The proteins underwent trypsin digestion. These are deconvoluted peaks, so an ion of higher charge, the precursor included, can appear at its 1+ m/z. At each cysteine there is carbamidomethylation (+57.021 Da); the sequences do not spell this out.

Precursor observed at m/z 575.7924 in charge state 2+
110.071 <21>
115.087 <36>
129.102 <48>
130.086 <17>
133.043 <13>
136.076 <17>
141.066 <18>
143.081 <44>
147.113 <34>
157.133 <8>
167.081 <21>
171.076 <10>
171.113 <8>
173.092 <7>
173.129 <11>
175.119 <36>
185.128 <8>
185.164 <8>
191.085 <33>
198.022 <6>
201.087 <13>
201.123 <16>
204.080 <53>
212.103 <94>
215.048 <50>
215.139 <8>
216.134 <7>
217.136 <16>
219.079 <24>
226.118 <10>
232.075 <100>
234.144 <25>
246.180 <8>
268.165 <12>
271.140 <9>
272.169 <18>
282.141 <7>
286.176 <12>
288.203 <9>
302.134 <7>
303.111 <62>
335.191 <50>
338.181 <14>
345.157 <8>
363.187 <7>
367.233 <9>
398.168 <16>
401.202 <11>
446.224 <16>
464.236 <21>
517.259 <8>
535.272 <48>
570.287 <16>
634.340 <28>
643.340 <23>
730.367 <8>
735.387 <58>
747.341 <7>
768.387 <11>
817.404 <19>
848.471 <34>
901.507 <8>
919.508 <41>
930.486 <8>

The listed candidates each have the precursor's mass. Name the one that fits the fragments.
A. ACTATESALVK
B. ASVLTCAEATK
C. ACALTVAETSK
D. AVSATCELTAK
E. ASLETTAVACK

C, sequence ACALTVAETSK.

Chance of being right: 0.99
Labelled peaks:
mz,ion
129.102,y(1)-H2O
130.086,y(1)-NH3
133.043,imm C(cam)
147.113,y(1)
157.133,AL-CO internal
171.113,VA internal
173.092,AE-CO internal
173.129,TV-CO internal
185.128,AL internal
201.087,AE internal
201.123,TV internal
204.080,a(2)
215.139,LT internal
216.134,y(2)-H2O
232.075,b(2)
234.144,y(2)
268.165,ALT-H2O internal
286.176,ALT internal
302.134,AET internal
303.111,b(3)
335.191,y(3)
345.157,CAL internal
401.202,TVAE internal
446.224,y(4)-H2O
464.236,y(4)
517.259,y(5)-H2O
535.272,y(5)
634.340,y(6)
735.387,y(7)
848.471,y(8)
919.508,y(9)